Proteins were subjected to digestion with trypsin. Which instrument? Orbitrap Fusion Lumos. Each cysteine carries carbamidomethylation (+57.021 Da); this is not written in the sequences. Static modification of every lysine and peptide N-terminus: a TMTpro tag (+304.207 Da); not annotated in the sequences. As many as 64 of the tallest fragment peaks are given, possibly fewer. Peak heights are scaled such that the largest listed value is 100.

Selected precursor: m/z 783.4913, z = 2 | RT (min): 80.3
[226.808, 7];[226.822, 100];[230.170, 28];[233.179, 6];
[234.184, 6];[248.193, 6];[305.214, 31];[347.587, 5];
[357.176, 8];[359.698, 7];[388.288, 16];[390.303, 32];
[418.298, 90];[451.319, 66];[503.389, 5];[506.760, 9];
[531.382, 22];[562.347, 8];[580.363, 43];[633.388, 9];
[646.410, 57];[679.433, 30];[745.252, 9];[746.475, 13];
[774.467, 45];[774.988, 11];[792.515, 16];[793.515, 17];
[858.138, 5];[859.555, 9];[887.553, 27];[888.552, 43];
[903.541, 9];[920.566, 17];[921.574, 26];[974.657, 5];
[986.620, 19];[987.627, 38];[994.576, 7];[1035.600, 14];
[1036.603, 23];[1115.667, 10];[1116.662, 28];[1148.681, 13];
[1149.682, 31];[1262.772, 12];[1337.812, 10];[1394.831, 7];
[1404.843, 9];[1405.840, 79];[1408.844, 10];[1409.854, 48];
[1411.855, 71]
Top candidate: IIDQLVEK - 99%
Elemental formula: C59[13C]14H126N12[15N]4O20 | Theoretical neutral mass: 1564.9685 Da | Error: -0.3 ppm | Share of listed intensity explained: 46% | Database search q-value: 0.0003 | Measured neutral mass: 1564.968 Da
Fragment ions:
451.319 y1
580.363 y2
679.433 y3
792.515 y4
920.566 y5
1035.600 y6
1148.681 y7
418.298 b1
531.382 b2
646.410 b3
774.467 b4
887.553 b5
986.620 b6
1115.667 b7
562.347 y2-H2O
903.541 y5-NH3
390.303 a1
503.389 a2
746.475 a4
859.555 a5
357.176 IDQ internal
305.214 tag ion